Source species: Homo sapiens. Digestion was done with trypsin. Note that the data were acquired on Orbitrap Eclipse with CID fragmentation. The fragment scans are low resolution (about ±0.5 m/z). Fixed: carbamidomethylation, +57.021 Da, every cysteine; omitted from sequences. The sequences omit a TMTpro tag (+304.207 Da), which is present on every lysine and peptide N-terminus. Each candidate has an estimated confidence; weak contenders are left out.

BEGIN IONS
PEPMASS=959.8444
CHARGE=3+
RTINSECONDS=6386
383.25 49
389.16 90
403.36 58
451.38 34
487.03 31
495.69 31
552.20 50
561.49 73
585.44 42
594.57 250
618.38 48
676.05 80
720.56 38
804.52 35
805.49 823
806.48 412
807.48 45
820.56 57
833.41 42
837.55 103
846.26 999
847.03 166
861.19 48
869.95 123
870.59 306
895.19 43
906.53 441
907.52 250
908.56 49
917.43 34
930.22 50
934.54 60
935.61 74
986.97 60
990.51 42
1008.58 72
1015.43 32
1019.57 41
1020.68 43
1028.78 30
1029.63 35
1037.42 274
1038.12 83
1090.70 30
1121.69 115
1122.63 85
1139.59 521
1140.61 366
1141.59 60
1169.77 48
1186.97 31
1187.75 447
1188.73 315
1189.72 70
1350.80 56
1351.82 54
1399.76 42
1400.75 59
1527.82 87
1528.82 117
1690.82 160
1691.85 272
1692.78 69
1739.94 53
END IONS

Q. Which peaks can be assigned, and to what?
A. {"y(1)+ +K": 451.38, "y(4)+ +PEQ": 805.49, "y(4)++": 403.36, "y(5)+ +T": 906.53, "y(6)+ +L": 1019.57, "y(7)+ +A": 1090.70, "y(8)+ +P": 1187.75, "y(8)++": 594.57, "y(9)+ +Y": 1350.80, "y(9)++": 676.05, "y(12)++ +PYQ": 869.95, "y(13)++ +M": 935.61, "y(15)++ +ST": 1029.63, "b(3)+ +ELA": 618.38, "b(5)+ +TT": 820.56, "b(7)+ +ST": 1008.58, "b(8)+ +M": 1139.59, "b(10)+ +PY": 1399.76, "b(11)+ +Q": 1527.82, "b(12)+ +Y": 1690.82, "b(12)++": 846.26, "b(14)++ +PA": 930.22, "b(16)++ +LT": 1037.42, "y(8)-H2O+": 1169.77, "y(15)-H2O++": 1020.68, "b(7)-H2O+": 990.51, "y(17)-H2O++ or b(8)-H2O+": 1121.69, "y(4)+ iso1": 806.48, "b(8)+ iso1": 1140.61, "y(8)+ iso1": 1188.73, "y(9)+ iso1": 1351.82}

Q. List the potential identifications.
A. ELATTSTMPYQYPALTPEQK
Posterior probability: 99%